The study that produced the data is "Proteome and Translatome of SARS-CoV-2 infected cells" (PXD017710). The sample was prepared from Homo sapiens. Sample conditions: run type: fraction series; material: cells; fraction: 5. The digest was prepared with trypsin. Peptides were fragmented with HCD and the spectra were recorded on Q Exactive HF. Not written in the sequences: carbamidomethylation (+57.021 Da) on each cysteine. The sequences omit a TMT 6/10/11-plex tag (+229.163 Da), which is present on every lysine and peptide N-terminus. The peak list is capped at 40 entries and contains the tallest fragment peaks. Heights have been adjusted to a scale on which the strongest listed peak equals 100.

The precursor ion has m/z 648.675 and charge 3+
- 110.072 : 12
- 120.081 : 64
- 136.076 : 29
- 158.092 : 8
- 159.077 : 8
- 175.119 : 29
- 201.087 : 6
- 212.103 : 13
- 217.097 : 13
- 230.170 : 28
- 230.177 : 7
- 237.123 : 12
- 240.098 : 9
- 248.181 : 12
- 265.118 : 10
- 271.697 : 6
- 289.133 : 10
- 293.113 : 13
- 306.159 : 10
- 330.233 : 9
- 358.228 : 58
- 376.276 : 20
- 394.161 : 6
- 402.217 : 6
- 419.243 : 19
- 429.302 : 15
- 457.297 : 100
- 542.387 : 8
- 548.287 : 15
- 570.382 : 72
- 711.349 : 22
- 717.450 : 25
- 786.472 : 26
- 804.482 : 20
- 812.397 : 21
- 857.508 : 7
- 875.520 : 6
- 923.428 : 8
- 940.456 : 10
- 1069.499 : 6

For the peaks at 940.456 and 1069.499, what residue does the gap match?
The gap comes to 129.043. The residue that fits is glutamate (E), residue mass 129.043.

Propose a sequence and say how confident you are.
QVIFSAEQTYELMR (prob. 0.99)

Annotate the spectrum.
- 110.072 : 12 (?)
- 120.081 : 64 (imm F)
- 136.076 : 29 (imm Y)
- 158.092 : 8 (y1-NH3)
- 159.077 : 8 (internal SA)
- 175.119 : 29 (y1)
- 201.087 : 6 (internal AE)
- 212.103 : 13 (?)
- 217.097 : 13 (?)
- 230.170 : 28 (cleaved tag)
- 230.177 : 7 (?)
- 237.123 : 12 (internal TY-CO)
- 240.098 : 9 (?)
- 248.181 : 12 (?)
- 265.118 : 10 (internal TY)
- 271.697 : 6 (?)
- 289.133 : 10 (y2-NH3)
- 293.113 : 13 (internal YE)
- 306.159 : 10 (y2)
- 330.233 : 9 (a1)
- 358.228 : 58 (b1)
- 376.276 : 20 (?)
- 394.161 : 6 (internal TYE)
- 402.217 : 6 (y3-NH3)
- 419.243 : 19 (y3)
- 429.302 : 15 (a2)
- 457.297 : 100 (b2)
- 542.387 : 8 (a3)
- 548.287 : 15 (y4)
- 570.382 : 72 (b3)
- 711.349 : 22 (y5)
- 717.450 : 25 (b4)
- 786.472 : 26 (b5-H2O)
- 804.482 : 20 (b5)
- 812.397 : 21 (y6)
- 857.508 : 7 (b6-H2O)
- 875.520 : 6 (b6)
- 923.428 : 8 (y7-NH3)
- 940.456 : 10 (y7)
- 1069.499 : 6 (y8)